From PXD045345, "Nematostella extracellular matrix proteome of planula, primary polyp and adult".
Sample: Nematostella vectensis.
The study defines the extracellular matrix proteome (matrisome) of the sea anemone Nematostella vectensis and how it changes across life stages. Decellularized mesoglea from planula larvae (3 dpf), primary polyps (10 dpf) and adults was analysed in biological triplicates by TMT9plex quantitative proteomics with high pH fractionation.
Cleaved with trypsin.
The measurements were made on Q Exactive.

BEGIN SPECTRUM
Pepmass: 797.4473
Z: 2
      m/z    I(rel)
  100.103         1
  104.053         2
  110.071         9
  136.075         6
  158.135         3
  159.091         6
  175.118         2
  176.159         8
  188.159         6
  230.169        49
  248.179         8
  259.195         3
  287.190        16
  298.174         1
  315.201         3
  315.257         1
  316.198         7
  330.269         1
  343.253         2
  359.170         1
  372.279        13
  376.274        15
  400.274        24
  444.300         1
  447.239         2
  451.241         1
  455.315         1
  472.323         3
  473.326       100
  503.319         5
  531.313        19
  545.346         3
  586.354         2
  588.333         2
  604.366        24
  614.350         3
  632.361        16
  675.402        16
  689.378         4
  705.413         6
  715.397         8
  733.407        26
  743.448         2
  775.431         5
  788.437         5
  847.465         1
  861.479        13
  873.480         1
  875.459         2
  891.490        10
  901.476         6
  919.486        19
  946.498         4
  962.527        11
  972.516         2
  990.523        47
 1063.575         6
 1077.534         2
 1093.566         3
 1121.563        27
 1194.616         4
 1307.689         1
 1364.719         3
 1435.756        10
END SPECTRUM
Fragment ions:
ion	m/z
y1 +K[+229.1629]	376.274
y2 +P	473.326
y3 +M	604.366
y4 +A	675.402
y5 +W	861.479
y6 +T	962.527
y7 +T	1063.575
y8 +M	1194.616
y9 +L	1307.689
b1 +[+229.1629]-G	287.190
b2 +L	400.274
b3 +M	531.313
b4 +T	632.361
b5 +T	733.407
b6 +W	919.486
b7 +A	990.523
b8 +M	1121.563
y2-18	455.315
y3-18	586.354
b4-18	614.350
b5-18	715.397
b6-18	901.476
b7-18	972.516
a1	259.195
a2	372.279
a3	503.319
a5	705.413
a6	891.490
a8	1093.566
precursor-18^2	788.437
int(TWA)	359.170
immonium M	104.053
immonium W	159.091
intact tag	230.169
Match: [+229.1629]-GLMTTWAMPK[+229.1629]
Reliability: secure
Mods: a TMT 6/10/11-plex tag on the N-terminus and a TMT 6/10/11-plex tag on K10
Calculated mass: 1592.8824 Da
Explained intensity: 83%
Bond coverage: 9 of 9
Precursor neutral mass: 1592.880 Da
Order not fixed by the main ion series: none